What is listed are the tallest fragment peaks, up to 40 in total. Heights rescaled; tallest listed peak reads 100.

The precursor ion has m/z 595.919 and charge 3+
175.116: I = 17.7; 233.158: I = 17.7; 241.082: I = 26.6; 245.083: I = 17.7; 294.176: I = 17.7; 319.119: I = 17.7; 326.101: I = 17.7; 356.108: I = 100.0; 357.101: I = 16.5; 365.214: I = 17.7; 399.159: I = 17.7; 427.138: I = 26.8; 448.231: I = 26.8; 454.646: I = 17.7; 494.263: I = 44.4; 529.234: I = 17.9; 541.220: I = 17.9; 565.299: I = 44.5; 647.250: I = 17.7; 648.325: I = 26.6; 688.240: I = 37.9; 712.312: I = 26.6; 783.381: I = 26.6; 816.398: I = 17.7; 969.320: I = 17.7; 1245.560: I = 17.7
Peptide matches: {"[Gln->pyro-Glu]-QEDANFSNNAM[Oxidation]AEAFK": "99%"}
Mods: cyclisation to pyroglutamate on the N-terminus and oxidation on M11 | Elemental formula: C75H108N20O29S | Explained intensity: 48% | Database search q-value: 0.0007 | Organism: Escherichia coli | Measured neutral mass: 1784.735 Da
Fragment matches:
mz,ion
241.082,b2
294.176,y2
356.108,b3
365.214,y3
427.138,b4
494.263,y4
565.299,y5
783.381,y7
1245.560,y11

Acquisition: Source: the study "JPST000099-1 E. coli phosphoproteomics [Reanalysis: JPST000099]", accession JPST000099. Sample origin: Escherichia coli. Enzymatic digestion was performed using trypsin. Which instrument? TripleTOF 5600.